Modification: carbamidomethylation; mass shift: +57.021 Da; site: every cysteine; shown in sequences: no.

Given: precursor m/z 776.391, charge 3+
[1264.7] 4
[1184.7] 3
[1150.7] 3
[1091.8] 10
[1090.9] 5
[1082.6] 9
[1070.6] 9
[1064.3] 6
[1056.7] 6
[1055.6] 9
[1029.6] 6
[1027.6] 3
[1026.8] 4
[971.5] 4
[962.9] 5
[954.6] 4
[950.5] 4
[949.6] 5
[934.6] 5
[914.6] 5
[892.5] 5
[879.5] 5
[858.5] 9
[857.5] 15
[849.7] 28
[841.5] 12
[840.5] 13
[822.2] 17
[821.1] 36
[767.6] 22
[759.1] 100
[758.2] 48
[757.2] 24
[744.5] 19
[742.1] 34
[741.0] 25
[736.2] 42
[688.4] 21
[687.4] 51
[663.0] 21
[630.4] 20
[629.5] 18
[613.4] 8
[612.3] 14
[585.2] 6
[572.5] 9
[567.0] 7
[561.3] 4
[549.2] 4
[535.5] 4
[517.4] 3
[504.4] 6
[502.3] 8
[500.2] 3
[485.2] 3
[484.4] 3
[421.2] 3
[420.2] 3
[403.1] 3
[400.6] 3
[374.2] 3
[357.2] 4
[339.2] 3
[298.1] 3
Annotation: {"374.2": "y3", "502.3": "y4", "687.4": "y6", "914.6": "y8", "1029.6": "y9", "572.5": "y10^2+", "629.5": "y11^2+", "736.2": "y13^2+", "1064.3": "y19^2+", "403.1": "b4", "517.4": "b5", "744.5": "b7", "857.5": "b8", "971.5": "b9", "1070.6": "b10", "1184.7": "b11", "821.1": "b15^2+", "484.4": "y4-H2O", "500.2": "b5-NH3", "612.3": "b6-H2O or y5-H2O", "630.4": "y5 or b6", "840.5": "b8-NH3 or b16-H2O^2+", "849.7": "y15^2+ or b16^2+", "688.4": "y6 isotope", "858.5": "b8 isotope"}
Leading candidate: SLN(+0.98)SNININVNNN(+0.98)NIGQQQVK (75%); SLN(+0.98)SNININVNN(+0.98)NNIGQQQVK (5%); SLNSN(+0.98)ININVNNN(+0.98)NIGQQQVK (5%)
Localization is not certain.
From protein: SWI/SNF chromatin-remodeling complex subunit SWI1 (SWI1, P09547)
Taxon: Saccharomyces cerevisiae
Neutral mass: 2326.151 Da

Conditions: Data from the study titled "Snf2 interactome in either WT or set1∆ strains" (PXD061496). The sample material stems from Saccharomyces cerevisiae. The protease here was trypsin. The data come from Orbitrap Fusion. The fragment scans are low resolution (about ±0.5 m/z).